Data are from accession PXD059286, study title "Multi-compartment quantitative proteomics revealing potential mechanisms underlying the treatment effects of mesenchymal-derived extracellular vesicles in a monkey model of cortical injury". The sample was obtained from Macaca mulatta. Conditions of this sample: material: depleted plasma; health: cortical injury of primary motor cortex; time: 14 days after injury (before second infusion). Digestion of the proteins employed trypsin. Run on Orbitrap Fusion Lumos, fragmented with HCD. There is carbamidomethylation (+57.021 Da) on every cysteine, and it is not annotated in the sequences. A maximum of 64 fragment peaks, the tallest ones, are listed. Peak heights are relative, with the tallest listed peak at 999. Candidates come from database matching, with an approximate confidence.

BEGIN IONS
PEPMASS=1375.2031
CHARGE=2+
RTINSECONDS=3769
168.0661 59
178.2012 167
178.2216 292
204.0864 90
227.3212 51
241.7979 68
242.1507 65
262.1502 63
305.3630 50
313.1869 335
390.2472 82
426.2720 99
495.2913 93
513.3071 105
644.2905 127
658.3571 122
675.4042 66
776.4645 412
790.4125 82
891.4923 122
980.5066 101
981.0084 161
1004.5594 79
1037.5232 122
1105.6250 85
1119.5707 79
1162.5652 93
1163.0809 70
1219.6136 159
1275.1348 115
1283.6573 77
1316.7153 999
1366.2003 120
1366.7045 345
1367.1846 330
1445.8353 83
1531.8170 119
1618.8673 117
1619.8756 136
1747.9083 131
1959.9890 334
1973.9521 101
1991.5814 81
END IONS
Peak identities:
ion	m/z
y2+ +SR	262.15
y3+ +K	390.25
y6+ +ATL	675.40
y7+ +T	776.46
y8+ +D	891.49
y9+ +I	1004.56
y10+ +T	1105.63
y12+ +PN	1316.72
y14+ +SK	1531.82
y15+ +S	1618.87
y16+ +E	1747.91
y18+ +PD	1959.99
y18++	980.51
y19++ +N	1037.52
y21++ +SY	1162.57
b3+ +AIQ	313.19
b4+ +L	426.27
b5+ +S	513.31
b7+ +YN	790.41
b18+	1973.95
b5-H2O+	495.29
b6-H2O+	658.36
precursor-H2O++	1366.20
precursor-NH3++	1366.70
IQ internal	242.15
PDESSK internal	644.29
y18++ isotope	981.01
y15+ isotope	1619.88
Proposed peptides:
* AIQLSYNPDESSKPNTIDTATLKSR (prob. 0.99)
Theoretical neutral mass: 2748.3930 Da
Intensity explained: 73%
Backbone bonds with an ion: 16 of 24
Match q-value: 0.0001